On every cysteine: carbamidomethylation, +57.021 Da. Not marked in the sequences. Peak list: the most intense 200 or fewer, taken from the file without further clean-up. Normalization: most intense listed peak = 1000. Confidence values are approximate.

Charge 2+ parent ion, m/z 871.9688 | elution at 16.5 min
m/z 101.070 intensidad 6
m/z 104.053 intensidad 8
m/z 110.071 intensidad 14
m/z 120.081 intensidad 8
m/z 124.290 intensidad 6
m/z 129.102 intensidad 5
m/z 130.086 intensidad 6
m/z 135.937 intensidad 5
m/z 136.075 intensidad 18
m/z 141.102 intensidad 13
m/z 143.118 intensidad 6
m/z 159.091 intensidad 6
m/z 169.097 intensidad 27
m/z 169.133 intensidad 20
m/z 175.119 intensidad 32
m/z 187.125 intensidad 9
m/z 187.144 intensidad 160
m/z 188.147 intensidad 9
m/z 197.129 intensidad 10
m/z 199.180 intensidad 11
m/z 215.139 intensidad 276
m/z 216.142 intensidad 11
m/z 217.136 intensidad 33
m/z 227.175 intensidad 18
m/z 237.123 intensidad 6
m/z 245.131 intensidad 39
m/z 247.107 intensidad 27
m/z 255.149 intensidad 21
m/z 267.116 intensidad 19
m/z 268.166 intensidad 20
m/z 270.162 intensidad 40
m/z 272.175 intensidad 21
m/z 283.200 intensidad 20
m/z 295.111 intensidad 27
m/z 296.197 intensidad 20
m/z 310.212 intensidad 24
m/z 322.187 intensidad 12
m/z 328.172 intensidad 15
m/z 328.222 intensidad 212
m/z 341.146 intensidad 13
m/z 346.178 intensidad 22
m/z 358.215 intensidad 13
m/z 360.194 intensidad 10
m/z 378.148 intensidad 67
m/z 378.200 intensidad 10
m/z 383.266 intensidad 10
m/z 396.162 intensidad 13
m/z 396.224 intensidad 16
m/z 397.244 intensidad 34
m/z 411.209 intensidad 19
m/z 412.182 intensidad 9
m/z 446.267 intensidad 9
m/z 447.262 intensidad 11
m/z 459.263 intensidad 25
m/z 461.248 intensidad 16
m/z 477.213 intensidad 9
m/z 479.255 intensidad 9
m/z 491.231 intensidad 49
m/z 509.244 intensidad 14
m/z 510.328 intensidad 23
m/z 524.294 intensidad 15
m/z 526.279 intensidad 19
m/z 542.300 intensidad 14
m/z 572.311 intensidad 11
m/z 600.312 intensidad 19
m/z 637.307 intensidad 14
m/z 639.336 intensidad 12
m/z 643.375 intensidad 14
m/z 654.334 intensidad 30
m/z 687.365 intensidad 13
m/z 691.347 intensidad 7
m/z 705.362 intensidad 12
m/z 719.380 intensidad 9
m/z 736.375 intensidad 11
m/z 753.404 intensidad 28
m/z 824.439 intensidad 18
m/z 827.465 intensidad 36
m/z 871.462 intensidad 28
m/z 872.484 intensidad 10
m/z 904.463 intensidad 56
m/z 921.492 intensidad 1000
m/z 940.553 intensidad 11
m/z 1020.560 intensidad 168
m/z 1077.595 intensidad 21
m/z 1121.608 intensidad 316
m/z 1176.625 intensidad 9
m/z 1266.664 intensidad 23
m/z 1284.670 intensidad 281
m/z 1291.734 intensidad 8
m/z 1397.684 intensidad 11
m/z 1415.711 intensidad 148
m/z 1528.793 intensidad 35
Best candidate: TLLMYTVPAVQGFFR
Confidence: very high, 99%
Monoisotopic mass: 1741.9225 Da
Mass error: +0.3 ppm
Intensity explained: 80%
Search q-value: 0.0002
Precursor neutral mass: 1741.923 Da
Residues whose order the peaks leave open: T1-L2, G12-F13
Labelled peaks: 175.119 = y1, 322.187 = y2, 526.279 = y4, 654.334 = y5, 753.404 = y6, 824.439 = y7, 921.492 = y8, 461.248 = y8^2+, 1020.560 = y9, 1121.608 = y10, 1284.670 = y11, 1415.711 = y12, 1528.793 = y13, 215.139 = b2, 328.222 = b3, 459.263 = b4, 509.244 = y4-NH3, 637.307 = y5-NH3, 736.375 = y6-NH3, 904.463 = y8-NH3, 1266.664 = y11-H2O, 197.129 = b2-H2O, 310.212 = b3-H2O, 705.362 = b6-H2O, 187.144 = a2, 141.102 = int PA-CO, 169.097 = int PA, 199.180 = int LL-CO, 217.136 = int LM-CO, 227.175 = int LL, 245.131 = int LM, 267.116 = int MY-CO, 268.166 = int VPA, 295.111 = int MY, 358.215 = int LLM, 396.224 = int PAVQ, 600.312 = int PAVQGF, 101.070 = Q immonium, 104.053 = M immonium, 120.081 = F immonium, 136.075 = Y immonium, 188.147 = a2 isotope, 216.142 = b2 isotope

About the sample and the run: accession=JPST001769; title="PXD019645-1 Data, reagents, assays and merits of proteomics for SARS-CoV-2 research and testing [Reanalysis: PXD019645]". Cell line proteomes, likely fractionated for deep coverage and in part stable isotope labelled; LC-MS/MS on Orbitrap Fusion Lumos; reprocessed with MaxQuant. Proteins were digested with trypsin. Acquisition instrument: Orbitrap Fusion Lumos.